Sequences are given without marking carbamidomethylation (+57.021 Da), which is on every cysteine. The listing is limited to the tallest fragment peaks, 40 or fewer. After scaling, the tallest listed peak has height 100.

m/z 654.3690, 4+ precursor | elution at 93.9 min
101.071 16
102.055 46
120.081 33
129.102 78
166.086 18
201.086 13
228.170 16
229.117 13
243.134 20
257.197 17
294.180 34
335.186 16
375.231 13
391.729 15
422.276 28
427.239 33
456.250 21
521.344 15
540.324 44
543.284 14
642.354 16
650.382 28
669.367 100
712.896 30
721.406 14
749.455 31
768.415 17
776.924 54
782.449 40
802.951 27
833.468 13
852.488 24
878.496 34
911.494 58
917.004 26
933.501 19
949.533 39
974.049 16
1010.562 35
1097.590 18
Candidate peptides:
1. ARAQLELEVSKAQQLAEVEVKKF	99%
Modified residues: none
Theoretical neutral mass: 2613.4490 Da
Mass error: -0.8 ppm
Matched intensity: 88%
Taxon: Homo sapiens
Order taken from the database: A1-Q4, K11-Q13
Matched peaks: y1 at 166.09; y2 at 294.18; y3 at 422.28; y4 at 521.34; y5 at 650.38; y6 at 749.46; y6^2+ at 375.23; y7 at 878.50; y8 at 949.53; y14^2+ at 802.95; y15^2+ at 852.49; y16^2+ at 917.00; b4 at 427.24; b5 at 540.32; b6 at 669.37; b6^2+ at 335.19; b7 at 782.45; b7^2+ at 391.73; b8 at 911.49; b8^2+ at 456.25; b9 at 1010.56; b10 at 1097.59; b13^2+ at 712.90; b14^2+ at 776.92; b15^2+ at 833.47; b17^2+ at 933.50; b14-NH3^2+ at 768.42; internal AE at 201.09; internal VK at 228.17; internal EV at 229.12; internal LE at 243.13; internal KK at 257.20; imm Q at 101.07; imm E at 102.06; imm F at 120.08

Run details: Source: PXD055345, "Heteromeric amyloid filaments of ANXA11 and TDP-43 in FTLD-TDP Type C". Sample source (organism): Homo sapiens. Sample conditions: material: prefrontal cortex, sarkosyl-insoluble filament extract; clinical group: FTLD-TDP type C; extract: sarkosyl-insoluble, chymotrypsin digest; fraction: 5. Protein digestion was performed with chymotrypsin. Setup: Q Exactive Plus, HCD.